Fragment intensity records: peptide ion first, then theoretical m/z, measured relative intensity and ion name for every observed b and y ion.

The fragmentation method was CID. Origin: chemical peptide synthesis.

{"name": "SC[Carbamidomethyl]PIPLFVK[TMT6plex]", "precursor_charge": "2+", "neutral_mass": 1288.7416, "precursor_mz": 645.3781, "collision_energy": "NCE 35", "mass_to_charge": [248.070,345.123,376.276,416.778,458.207,473.320,475.344,521.847,555.260,601.862,622.413,668.344,735.497,815.412,832.549,914.480,945.633,1042.686], "RelativeIntensity": [12,6,32,23,41,7,13,56,4,6,31,6,4,17,100,14,4,17], "ann": ["b2","b3","y1","y5^2+","b4","y6^2+","y2","y7^2+","b5","y8^2+","y3","b6","y4","b7","y5","b8","y6","y7"]}

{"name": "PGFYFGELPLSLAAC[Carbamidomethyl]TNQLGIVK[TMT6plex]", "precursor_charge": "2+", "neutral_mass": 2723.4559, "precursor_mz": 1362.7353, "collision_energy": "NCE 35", "mass_to_charge": [465.213,475.344,588.428,612.282,645.450,669.303,758.534,798.346,858.998,886.592,907.524,911.430,964.066,1000.635,1008.483,1028.587,1057.098,1101.683,1121.567,1130.632,1208.599,1212.164,1261.714,1285.698,1314.209,1321.683,1332.751,1392.720,1403.788,1463.757,1516.872,1603.904,1623.788,1716.988,1724.835,1814.041,1838.878,1927.125,1966.937], "RelativeIntensity": [4,11,5,14,18,5,13,19,3,8,5,32,29,19,6,4,3,18,11,4,6,5,32,6,6,13,44,5,49,5,20,24,3,4,5,100,1,13,3], "ann": ["b4","y2","y3","b5","y4","b6","y5","b7","y14^2+","y6","y15^2+","b8","y16^2+","y7","b9","y17^2+","y18^2+","y8","b10","y19^2+","b11","y20^2+","y9","y21^2+","y22^2+","b12","y10","b13","y11","b14","y12","y13","b15","y14","b16","y15","b17","y16","b18"]}

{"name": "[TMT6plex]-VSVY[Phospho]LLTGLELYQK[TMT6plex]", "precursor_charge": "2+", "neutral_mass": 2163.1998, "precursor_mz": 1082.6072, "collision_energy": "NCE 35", "mass_to_charge": [329.239,376.276,416.271,504.334,515.339,540.319,590.842,667.398,703.926,758.369,780.482,825.441,871.453,874.975,909.524,918.492,984.537,1022.608,1085.584,1142.606,1180.677,1255.690,1293.762,1384.733,1406.846,1497.817,1649.875,1660.880,1748.944,1788.939,1835.976], "RelativeIntensity": [32,74,24,44,32,3,4,68,8,33,80,14,57,13,85,16,100,56,5,23,87,29,65,41,24,39,20,22,21,24,43], "ann": ["b1","y1","b2","y2","b3","y7^2+","y8^2+","y3","y10^2+","b4","y4","y11^2+","b5","y12^2+","y5","y13^2+","b6","y6","b7","b8","y8","b9","y9","b10","y10","b11","y11","b12","y12","b13","y13"]}

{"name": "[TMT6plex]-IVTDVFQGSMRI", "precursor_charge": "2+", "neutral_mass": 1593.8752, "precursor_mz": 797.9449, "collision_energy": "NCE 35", "mass_to_charge": [343.254,419.243,442.323,506.276,526.763,543.370,563.297,658.397,691.356,732.398,757.466,838.424,904.534,937.492,1032.593,1052.519,1089.614,1153.567,1176.646,1252.635,1307.687], "RelativeIntensity": [28,1,16,2,1,10,9,100,8,44,26,13,17,95,17,13,5,33,6,49,2], "ann": ["b1","y3","b2","y4","y9^2+","b3","y5","b4","y6","b11^2+","b5","y7","b6","y8","b7","y9","b8","y10","b9","y11","b10"]}

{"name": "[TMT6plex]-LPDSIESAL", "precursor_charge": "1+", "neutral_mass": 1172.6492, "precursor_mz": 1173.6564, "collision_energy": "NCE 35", "mass_to_charge": [343.254,440.307,555.334,642.366,755.450,831.409,884.493,971.525,1042.562], "RelativeIntensity": [14,3,94,31,41,50,95,70,100], "ann": ["b1","b2","b3","b4","b5","y8","b6","b7","b8"]}

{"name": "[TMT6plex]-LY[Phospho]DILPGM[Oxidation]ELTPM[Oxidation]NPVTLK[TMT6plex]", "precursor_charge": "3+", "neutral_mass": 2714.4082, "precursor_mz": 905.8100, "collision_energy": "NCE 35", "mass_to_charge": [343.254,345.242,376.276,393.768,450.789,489.360,524.307,572.833,586.284,590.407,623.357,689.476,701.311,744.421,786.529,814.395,817.938,846.449,894.975,927.479,951.518,1008.060,1024.532,1047.607,1065.573,1081.553,1144.660,1187.088,1228.589,1245.707,1357.631,1358.792,1470.715,1571.763], "RelativeIntensity": [6,2,26,2,2,9,1,37,2,9,15,4,4,4,41,13,3,8,34,100,6,5,2,6,2,2,40,2,6,12,5,3,8,10], "ann": ["b1","y4^2+","y1","y5^2+","y6^2+","y2","y7^2+","y8^2+","b2","y3","y9^2+","y4","b3","y11^2+","y5","b4","y12^2+","y13^2+","y14^2+","b5","y15^2+","y16^2+","b6","y7","y17^2+","b7","y8","y18^2+","b8","y9","b9","y10","b10","b11"]}

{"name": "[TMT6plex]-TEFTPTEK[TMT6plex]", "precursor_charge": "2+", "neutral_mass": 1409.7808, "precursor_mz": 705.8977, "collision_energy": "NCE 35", "mass_to_charge": [331.218,352.213,376.276,460.260,476.271,505.318,540.792,606.366,607.329,708.377,804.466,805.429,906.477,951.535,1035.520,1080.578], "RelativeIntensity": [26,1,86,97,1,33,1,18,100,9,63,29,9,74,39,29], "ann": ["b1","y4^2+","y1","b2","y6^2+","y2","y7^2+","y3","b3","b4","y5","b5","b6","y6","b7","y7"]}

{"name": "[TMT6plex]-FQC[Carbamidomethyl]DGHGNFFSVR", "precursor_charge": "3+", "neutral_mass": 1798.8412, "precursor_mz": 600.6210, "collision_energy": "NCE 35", "mass_to_charge": [175.119,254.648,274.187,361.219,377.239,413.714,482.243,487.721,505.297,508.288,510.754,516.232,568.268,573.253,646.788,648.283,655.356,665.328,712.312,720.322,763.838,769.399,780.355,813.372,826.421,837.376,963.480,974.435,1020.501,1295.559], "RelativeIntensity": [5,2,2,6,7,2,30,47,11,17,80,27,8,41,29,8,20,10,5,10,4,26,89,13,100,44,3,2,4,1], "ann": ["y1","y4^2+","y2","y3","b1","y7^2+","y8^2+","b6^2+","b2","y4","y9^2+","b7^2+","y10^2+","b8^2+","b9^2+","y11^2+","y5","b3","y12^2+","b10^2+","b11^2+","y6","b4","b12^2+","y7","b5","y8","b6","y9","y11"]}

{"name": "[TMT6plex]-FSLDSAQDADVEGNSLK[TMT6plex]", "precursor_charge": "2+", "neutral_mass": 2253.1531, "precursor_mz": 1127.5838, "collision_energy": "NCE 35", "mass_to_charge": [376.276,377.239,464.271,489.360,576.392,577.355,690.435,692.382,747.456,779.414,850.451,876.499,975.567,978.509,1090.594,1093.536,1161.631,1164.573,1276.658,1279.600,1378.669,1404.717,1475.754,1507.711,1562.786,1564.733,1677.813,1678.776,1765.808,1790.897,1877.929,1878.892], "RelativeIntensity": [15,9,11,7,10,10,5,100,41,16,15,23,73,20,14,72,80,15,22,74,17,10,10,23,67,8,10,12,4,3,8,12], "ann": ["y1","b1","b2","y2","y3","b3","y4","b4","y5","b5","b6","y6","y7","b7","y8","b8","y9","b9","y10","b10","b11","y11","y12","b12","y13","b13","y14","b14","b15","y15","y16","b16"]}

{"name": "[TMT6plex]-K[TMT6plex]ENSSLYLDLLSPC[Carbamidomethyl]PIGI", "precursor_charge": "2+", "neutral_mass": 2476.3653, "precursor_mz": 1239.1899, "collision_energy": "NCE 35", "mass_to_charge": [399.260,559.291,587.428,656.344,716.471,743.376,754.922,811.464,830.514,856.460,868.006,911.522,917.546,960.048,969.544,1004.578,1040.063,1084.571,1088.590,1117.662,1145.132,1173.643,1197.655,1280.725,1360.718,1393.809,1473.802,1508.836,1560.834,1621.920,1735.004,1761.909,1822.036,1890.952], "RelativeIntensity": [12,8,3,42,2,26,15,16,4,3,14,22,2,4,12,3,27,6,4,11,100,30,9,10,3,17,1,45,1,22,83,2,76,1], "ann": ["y4","y5","b1","y6","b2","y7","b9^2+","b10^2+","b3","y8","b11^2+","b12^2+","b4","b13^2+","y9","b5","b14^2+","y10","b15^2+","b6","b16^2+","b17^2+","y11","b7","y12","b8","y13","b9","y14","b10","b11","y16","b12","y17"]}

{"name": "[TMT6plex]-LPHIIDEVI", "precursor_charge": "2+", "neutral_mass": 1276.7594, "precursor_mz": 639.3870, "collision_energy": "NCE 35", "mass_to_charge": [343.254,345.729,402.271,459.784,524.305,573.840,577.366,690.450,803.534,918.561,935.520,1047.604], "RelativeIntensity": [2,6,6,21,100,91,6,7,7,2,1,1], "ann": ["b1","b4^2+","b5^2+","b6^2+","b7^2+","b8^2+","b3","b4","b5","b6","y8","b7"]}

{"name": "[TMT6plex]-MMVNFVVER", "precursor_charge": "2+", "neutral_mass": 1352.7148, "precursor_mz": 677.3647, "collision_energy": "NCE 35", "mass_to_charge": [251.653,304.162,361.211,403.230,492.251,502.298,591.320,649.367,705.363,763.410,852.431,862.478,951.499,993.519,1050.568,1179.610], "RelativeIntensity": [3,6,50,15,54,10,45,28,61,44,96,46,100,91,52,76], "ann": ["y4^2+","y2","b1","y3","b2","y4","b3","y5","b4","y6","b5","y7","b6","y8","b7","b8"]}

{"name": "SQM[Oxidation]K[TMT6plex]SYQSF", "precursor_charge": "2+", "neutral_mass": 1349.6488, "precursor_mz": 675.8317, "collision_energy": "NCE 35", "mass_to_charge": [216.098,253.118,360.699,363.133,381.177,404.215,485.747,494.769,544.240,549.776,568.286,593.292,631.272,632.316,720.391,807.423,970.487,988.530,1098.545,1135.566], "RelativeIntensity": [5,6,5,20,16,2,12,15,8,71,14,100,17,16,31,21,59,13,12,10], "ann": ["b2","y2","b4^2+","b3","y3","b5^2+","b6^2+","y6^2+","y4","b7^2+","y7^2+","b8^2+","y5","y8^2+","b4","b5","b6","y6","b7","y7"]}

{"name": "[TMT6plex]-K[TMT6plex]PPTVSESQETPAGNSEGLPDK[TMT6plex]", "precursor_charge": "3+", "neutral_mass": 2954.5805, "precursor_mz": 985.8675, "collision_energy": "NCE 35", "mass_to_charge": [376.276,441.794,491.303,534.845,587.428,588.355,599.366,642.882,657.349,701.440,706.911,707.872,758.461,771.432,772.394,821.956,870.483,882.581,887.504,906.001,934.512,974.536,991.533,1035.049,1068.682,1088.578,1099.571,1128.081,1145.600,1185.087,1197.724,1216.637,1284.756,1290.663,1313.690,1412.815,1414.738,1541.858,1543.780,1642.905], "RelativeIntensity": [25,2,6,2,45,85,6,8,19,6,21,14,28,47,31,83,3,2,9,14,7,7,6,7,3,8,17,12,18,100,8,5,5,18,69,5,12,10,4,19], "ann": ["y1","b4^2+","y2","b6^2+","b1","y3","b7^2+","b8^2+","y11^2+","y4","b9^2+","y12^2+","y5","b10^2+","y13^2+","b11^2+","b12^2+","b4","y6","b13^2+","b14^2+","y7","b15^2+","b16^2+","b6","y8","b17^2+","b18^2+","y9","y21^2+","b7","y10","b8","b21^2+","y11","b9","y12","b10","y13","b11"]}